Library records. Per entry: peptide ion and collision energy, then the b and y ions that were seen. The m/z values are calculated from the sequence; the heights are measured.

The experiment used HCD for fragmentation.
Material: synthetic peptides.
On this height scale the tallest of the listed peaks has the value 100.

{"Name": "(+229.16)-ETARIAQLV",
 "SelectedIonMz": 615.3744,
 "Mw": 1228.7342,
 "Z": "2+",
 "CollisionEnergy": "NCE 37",
 "msms": {"118.09": [14, "y1"],"231.17": [37, "y2"],"344.20": [56, "b4 2+"],"359.21": [36, "b1"],"400.75": [10, "b5 2+"],"436.26": [21, "b6 2+"],"460.26": [15, "b2"],"500.29": [100, "b7 2+"],"531.30": [16, "b3"],"543.35": [46, "y5"],"556.83": [55, "b8 2+"],"687.40": [4, "b4"],"699.45": [3, "y6"],"770.49": [8, "y7"],"800.48": [1, "b5"],"871.54": [33, "y8"],"999.58": [8, "b7"]}}

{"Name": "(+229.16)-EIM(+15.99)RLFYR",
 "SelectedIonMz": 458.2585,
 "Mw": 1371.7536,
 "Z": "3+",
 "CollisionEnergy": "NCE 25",
 "msms": {"175.12": [66, "y1"],"243.13": [8, "y3 2+"],"299.67": [8, "y4 2+"],"338.18": [27, "y2"],"359.21": [47, "b1"],"377.72": [12, "y5 2+"],"388.22": [53, "b4 2+"],"444.76": [9, "b5 2+"],"472.30": [64, "b2"],"485.25": [84, "y3"],"507.78": [31, "y7 2+"],"518.30": [48, "b6 2+"],"598.33": [100, "y4"],"599.83": [75, "b7 2+"],"619.33": [7, "b3"]}}

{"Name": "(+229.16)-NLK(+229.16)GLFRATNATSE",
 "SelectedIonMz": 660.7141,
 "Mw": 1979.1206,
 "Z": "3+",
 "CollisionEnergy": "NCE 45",
 "msms": {"148.06": [100, "y1"],"235.09": [98, "y2"],"336.14": [5, "y3"],"344.21": [93, "b1"],"407.78": [25, "b3 2+"],"436.29": [49, "b4 2+"],"457.30": [30, "b2"],"492.83": [86, "b5 2+"],"566.37": [43, "b6 2+"],"644.42": [5, "b7 2+"],"679.94": [2, "b8 2+"],"730.46": [11, "b9 2+"],"762.42": [3, "y12 2+"],"787.48": [22, "b10 2+"],"814.56": [6, "b3"],"823.00": [2, "b11 2+"],"871.58": [2, "b4"],"984.66": [3, "b5"],"996.47": [3, "y9"],"1109.56": [2, "y10"],"1166.58": [9, "y11"]}}

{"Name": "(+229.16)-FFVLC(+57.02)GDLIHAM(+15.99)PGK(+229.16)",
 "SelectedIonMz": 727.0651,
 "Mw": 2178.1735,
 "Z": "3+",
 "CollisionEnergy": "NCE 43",
 "msms": {"265.68": [3, "y3 2+"],"376.28": [23, "y1"],"377.24": [28, "b1"],"433.30": [15, "y2"],"443.24": [4, "y6 2+"],"524.31": [37, "b2"],"530.35": [100, "y3"],"623.38": [50, "b3"],"677.39": [5, "y4"],"716.39": [2, "b10 2+"],"736.46": [34, "b4"],"748.42": [5, "y5"],"885.48": [1, "y6"],"896.49": [6, "b5"],"953.51": [3, "b6"],"1068.54": [50, "b7"],"1181.62": [14, "b8"],"1294.71": [7, "b9"]}}

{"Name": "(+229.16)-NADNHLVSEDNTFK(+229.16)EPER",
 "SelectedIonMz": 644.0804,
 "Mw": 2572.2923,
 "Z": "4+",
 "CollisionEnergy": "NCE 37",
 "msms": {"175.12": [14, "y1"],"344.21": [3, "b1"],"391.19": [50, "b5 2+"],"401.21": [16, "y3"],"415.25": [4, "b2"],"444.26": [1, "y5 2+"],"447.74": [11, "b6 2+"],"497.27": [3, "b7 2+"],"517.80": [2, "y6 2+"],"530.28": [38, "b3"],"568.32": [3, "y7 2+"],"625.34": [23, "y8 2+"],"644.32": [100, "b4"],"662.82": [1, "b10 2+"],"682.85": [9, "y9 2+"],"747.38": [6, "y10 2+"],"781.38": [13, "b5"],"790.89": [42, "y11 2+"],"840.43": [57, "y12 2+"],"887.51": [3, "y5"],"896.97": [19, "y13 2+"],"965.50": [1, "y14 2+"],"1034.58": [2, "y6"],"1135.63": [1, "y7"],"1249.67": [1, "y8"],"1364.70": [1, "y9"],"1580.78": [1, "y11"]}}